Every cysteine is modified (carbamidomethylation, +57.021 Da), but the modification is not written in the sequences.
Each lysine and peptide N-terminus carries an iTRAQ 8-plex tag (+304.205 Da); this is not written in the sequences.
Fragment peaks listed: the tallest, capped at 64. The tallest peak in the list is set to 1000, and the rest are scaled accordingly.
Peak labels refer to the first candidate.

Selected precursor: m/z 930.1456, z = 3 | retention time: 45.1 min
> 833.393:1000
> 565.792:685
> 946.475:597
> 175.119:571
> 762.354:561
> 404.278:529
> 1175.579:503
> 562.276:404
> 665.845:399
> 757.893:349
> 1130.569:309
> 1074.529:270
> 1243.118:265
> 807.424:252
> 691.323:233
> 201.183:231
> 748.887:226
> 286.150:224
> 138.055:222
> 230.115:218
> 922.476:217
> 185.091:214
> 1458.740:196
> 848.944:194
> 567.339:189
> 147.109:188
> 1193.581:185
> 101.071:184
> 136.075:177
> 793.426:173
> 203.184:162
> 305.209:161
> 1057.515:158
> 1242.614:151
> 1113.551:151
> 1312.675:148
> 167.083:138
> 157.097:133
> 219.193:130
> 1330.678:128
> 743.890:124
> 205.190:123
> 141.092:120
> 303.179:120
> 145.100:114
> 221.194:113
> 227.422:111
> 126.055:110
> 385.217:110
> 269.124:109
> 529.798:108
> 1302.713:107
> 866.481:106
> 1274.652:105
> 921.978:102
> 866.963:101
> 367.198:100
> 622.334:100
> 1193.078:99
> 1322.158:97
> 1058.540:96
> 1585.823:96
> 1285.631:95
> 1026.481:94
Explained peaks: 175.119 y1 +R, 303.179 y2 +Q, 562.276 y4 +CV, 691.323 y5 +E, 762.354 y6 +A, 833.393 y7 +A, 946.475 y8 +L, 1074.529 y9 +Q, 1175.579 y10 +T, 1274.652 y11 +V, 1458.740 y13 +PS, 1193.078 y20 2+, 404.278 b1 +V, 567.339 b2 +Y, 1130.569 b6, 565.792 b6 2+, 622.334 b7 2+ +L, 1330.678 b8 +S, 665.845 b8 2+, 757.893 b10 2+ +PS, 807.424 b11 2+ +V, 921.978 b13 2+ +TQ, 286.150 y2-NH3, 385.217 y3-NH3, 1057.515 y9-NH3, 1113.551 b6-NH3, 1312.675 b8-H2O, 748.887 b10-H2O 2+, 848.944 b12-H2O 2+, 157.097 SP-CO internal, 167.083 SP-H2O internal, 185.091 SP internal, 230.115 TQ internal, 101.071 imm. Q, 136.075 imm. Y, 922.476 b13 2+ iso1, 1193.581 y20 2+ iso1
Likeliest peptide: VYYREDLSPSVTQLAAECVQR (very strong)
Formula: C114[13C]7H194N33[15N]O39S
Backbone bonds with an ion: 15 of 20
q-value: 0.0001
Precursor neutral mass: 2787.415 Da
Stretches of unproven order: Y3-D6, P9-S10, C18-V19

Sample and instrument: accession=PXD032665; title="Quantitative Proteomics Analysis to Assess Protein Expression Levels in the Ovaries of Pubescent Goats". Sample organism: Capra hircus. Sample details: strain: Anhui white goat; material: ovary; itraq mix: prepubertal and pubertal ovaries. Digested with trypsin. The experiment used Q Exactive HF as its mass spectrometer.